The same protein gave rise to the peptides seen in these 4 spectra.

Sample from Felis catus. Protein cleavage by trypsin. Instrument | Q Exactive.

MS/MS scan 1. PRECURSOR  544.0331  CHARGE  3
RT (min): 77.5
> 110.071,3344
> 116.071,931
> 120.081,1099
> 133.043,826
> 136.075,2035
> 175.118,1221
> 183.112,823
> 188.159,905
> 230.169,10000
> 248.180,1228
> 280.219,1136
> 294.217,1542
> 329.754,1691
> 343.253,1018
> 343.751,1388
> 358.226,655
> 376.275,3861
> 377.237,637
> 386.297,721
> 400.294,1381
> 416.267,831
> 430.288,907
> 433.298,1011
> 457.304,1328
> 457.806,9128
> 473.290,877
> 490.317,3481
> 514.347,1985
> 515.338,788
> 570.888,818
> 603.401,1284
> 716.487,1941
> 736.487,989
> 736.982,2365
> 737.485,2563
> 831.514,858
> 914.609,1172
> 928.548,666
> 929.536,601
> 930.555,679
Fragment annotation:
y1 +K[+229.1629] 376.28
y2 +N 490.32
y3 +I 603.40
y4 +L 716.49
y5 +D 831.51
b1(2+) +[+229.1629]-K[+229.1629] 294.22
b2(2+) +V 343.75
b3(2+) +L 400.29
b4 +D 914.61
b4(2+) 457.81
b5(2+) +L 514.35
b6(2+) +I 570.89
y2-NH3 473.29
cleaved tag 230.17
Call: [+229.1629]-K[+229.1629]VLDLINK[+229.1629] (prob. 99%)

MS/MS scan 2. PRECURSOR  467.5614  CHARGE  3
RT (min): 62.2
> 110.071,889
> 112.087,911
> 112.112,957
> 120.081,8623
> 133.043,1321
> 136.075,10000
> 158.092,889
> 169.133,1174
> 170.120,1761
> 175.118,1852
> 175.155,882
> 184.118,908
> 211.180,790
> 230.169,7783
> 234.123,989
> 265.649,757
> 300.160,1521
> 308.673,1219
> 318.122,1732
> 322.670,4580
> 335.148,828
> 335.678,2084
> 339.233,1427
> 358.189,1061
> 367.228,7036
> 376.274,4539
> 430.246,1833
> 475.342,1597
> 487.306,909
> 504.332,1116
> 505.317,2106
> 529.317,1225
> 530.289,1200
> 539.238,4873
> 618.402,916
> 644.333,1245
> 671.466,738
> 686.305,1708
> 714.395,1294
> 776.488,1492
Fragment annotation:
y1 +R 175.12
y2 +C[+57.0215] 335.15
y4 +GF 539.24
y5 +F 686.31
b1 +[+229.1629]-H 367.23
b1(2+) 184.12
b2 +Y 530.29
b2(2+) 265.65
b3 +N 644.33
b3(2+) 322.67
b4(2+) +A 358.19
y1-NH3 158.09
y2-NH3 318.12
a1 339.23
H immonium 110.07
R-NH3 immonium 112.09
F immonium 120.08
C(cam) immonium 133.04
Y immonium 136.08
cleaved tag 230.17
Call: [+229.1629]-HYNAFGFC[+57.0215]R (prob. 99%)

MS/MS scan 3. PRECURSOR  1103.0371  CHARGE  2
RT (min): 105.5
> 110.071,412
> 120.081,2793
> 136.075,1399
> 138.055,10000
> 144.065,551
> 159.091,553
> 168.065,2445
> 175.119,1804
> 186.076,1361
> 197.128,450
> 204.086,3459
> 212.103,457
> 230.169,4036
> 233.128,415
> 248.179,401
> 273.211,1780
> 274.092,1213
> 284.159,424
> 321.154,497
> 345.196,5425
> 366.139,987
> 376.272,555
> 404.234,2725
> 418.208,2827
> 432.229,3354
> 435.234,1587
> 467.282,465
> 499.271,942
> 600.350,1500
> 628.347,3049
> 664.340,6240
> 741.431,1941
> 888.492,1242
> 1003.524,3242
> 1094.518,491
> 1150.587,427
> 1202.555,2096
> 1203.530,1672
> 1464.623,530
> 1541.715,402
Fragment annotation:
y1 +R 175.12
y3 +PY 435.23
y5 +TQ 664.34
y9 1202.56
y11 +FD 1464.62
b1 +[+229.1629]-D 345.20
b2 +S 432.23
b4 +PV 628.35
b5 +L 741.43
b6 +F 888.49
b7 +D 1003.52
b8 +F 1150.59
b11 +FED 1541.72
y2-NH3 321.15
y3-NH3 418.21
a2 404.23
a4 600.35
prec-NH3(2+) 1094.52
PV internal 197.13
SPV internal 284.16
F immonium 120.08
Y immonium 136.08
cleaved tag 230.17
Call: [+229.1629]-DSPVLFDFFEDTQPYR (prob. 99%)

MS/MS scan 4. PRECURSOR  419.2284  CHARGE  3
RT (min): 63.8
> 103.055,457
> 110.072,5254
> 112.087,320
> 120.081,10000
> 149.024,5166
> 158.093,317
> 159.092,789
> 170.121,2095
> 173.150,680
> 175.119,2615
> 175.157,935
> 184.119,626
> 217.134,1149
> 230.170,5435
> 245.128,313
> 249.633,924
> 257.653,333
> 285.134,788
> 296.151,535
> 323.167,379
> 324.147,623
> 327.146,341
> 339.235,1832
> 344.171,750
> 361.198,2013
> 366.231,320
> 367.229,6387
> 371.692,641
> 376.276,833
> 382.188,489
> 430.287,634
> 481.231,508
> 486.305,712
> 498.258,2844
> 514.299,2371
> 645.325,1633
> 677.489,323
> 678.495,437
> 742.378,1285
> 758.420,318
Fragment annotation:
y1 +R 175.12
y2 +W 361.20
y3 +H 498.26
y3(2+) 249.63
y4 +F 645.33
y4(2+) 323.17
y5 +P 742.38
y5(2+) 371.69
b1 +[+229.1629]-H 367.23
b1(2+) 184.12
b2 +F 514.30
b2(2+) 257.65
b4 +PF 758.42
y1-NH3 158.09
y2-NH3 344.17
y3-NH3 481.23
a1 339.24
a2 486.31
FP-CO internal 217.13
FP internal 245.13
FH internal 285.13
HW-CO internal 296.15
HW internal 324.15
PFH internal 382.19
H immonium 110.07
R-NH3 immonium 112.09
F immonium 120.08
W immonium 159.09
cleaved tag 230.17
Call: [+229.1629]-HFPFHWR (prob. 99%)

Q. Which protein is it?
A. Histidine-rich glycoprotein (HRG, A0ABI7ZG80).

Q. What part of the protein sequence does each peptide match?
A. KVLDLINK (50-57), DSPVLFDFFEDTQPYR (156-171), HYNAFGFCR (228-236), HFPFHWR (482-488).

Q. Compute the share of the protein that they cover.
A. They account for 40 of the protein's 571 residues (7%).